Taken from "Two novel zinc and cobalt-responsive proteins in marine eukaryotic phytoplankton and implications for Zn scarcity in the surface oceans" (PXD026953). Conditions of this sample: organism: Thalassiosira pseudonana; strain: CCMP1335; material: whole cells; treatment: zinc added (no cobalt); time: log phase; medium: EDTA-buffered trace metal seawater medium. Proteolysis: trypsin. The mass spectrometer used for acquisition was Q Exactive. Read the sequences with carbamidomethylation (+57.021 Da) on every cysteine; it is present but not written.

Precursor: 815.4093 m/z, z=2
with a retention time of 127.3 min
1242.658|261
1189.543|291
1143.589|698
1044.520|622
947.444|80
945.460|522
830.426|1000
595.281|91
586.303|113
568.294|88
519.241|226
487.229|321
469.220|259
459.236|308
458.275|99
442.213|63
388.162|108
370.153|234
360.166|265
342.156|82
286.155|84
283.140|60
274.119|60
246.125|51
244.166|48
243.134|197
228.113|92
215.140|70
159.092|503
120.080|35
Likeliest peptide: GGSWVVVDPTINEEK [90%]
PTMs: none
Elemental formula: C72H112N18O25
Precursor mass error: -0.3 ppm
Bond coverage: 6 of 14
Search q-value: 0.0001
Precursor neutral mass: 1628.804 Da
Stretches of unproven order: G1-W4, P9-I11, N12-K15
Peak annotations:
1242.658|261 (y11)
1189.543|291 (none)
1143.589|698 (y10)
1044.520|622 (y9)
947.444|80 (none)
945.460|522 (y8)
830.426|1000 (y7)
595.281|91 (none)
586.303|113 (b6)
568.294|88 (none)
519.241|226 (y4)
487.229|321 (b5)
469.220|259 (b5-H2O)
459.236|308 (a5)
458.275|99 (none)
442.213|63 (none)
388.162|108 (b4)
370.153|234 (b4-H2O)
360.166|265 (a4)
342.156|82 (none)
286.155|84 (internal WV)
283.140|60 (none)
274.119|60 (internal SW)
246.125|51 (internal SW-CO)
244.166|48 (none)
243.134|197 (none)
228.113|92 (none)
215.140|70 (internal TI)
159.092|503 (immonium W)
120.080|35 (none)